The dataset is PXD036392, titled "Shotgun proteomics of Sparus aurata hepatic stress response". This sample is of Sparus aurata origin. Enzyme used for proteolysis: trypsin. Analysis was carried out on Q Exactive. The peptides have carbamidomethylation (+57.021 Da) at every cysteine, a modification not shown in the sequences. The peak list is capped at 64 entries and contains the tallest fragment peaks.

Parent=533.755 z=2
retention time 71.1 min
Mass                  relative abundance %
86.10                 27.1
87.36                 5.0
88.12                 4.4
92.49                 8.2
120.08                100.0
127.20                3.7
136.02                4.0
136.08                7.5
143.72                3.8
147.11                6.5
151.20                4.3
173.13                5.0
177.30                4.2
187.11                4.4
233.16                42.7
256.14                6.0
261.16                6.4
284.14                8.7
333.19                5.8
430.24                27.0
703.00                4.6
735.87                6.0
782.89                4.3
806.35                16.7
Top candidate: FLSECPWK
P(correct): 98%
Other contenders: nothing close
Elemental formula: C50H71N11O13S; Theoretical neutral mass: 1065.4954 Da; Protein match: Pyruvate carboxylase (PC, A0A671YZ76); Taxon: Sparus aurata; Measured neutral mass: 1065.495 Da
Marked peaks: 86.10 (immonium L/I), 120.08 (immonium F), 147.11 (y1+), 233.16 (a2+), 256.14 (internal-PW-CO), 261.16 (b2+), 284.14 (internal-PW), 333.19 (y2+), 430.24 (y3+), 806.35 (y6+)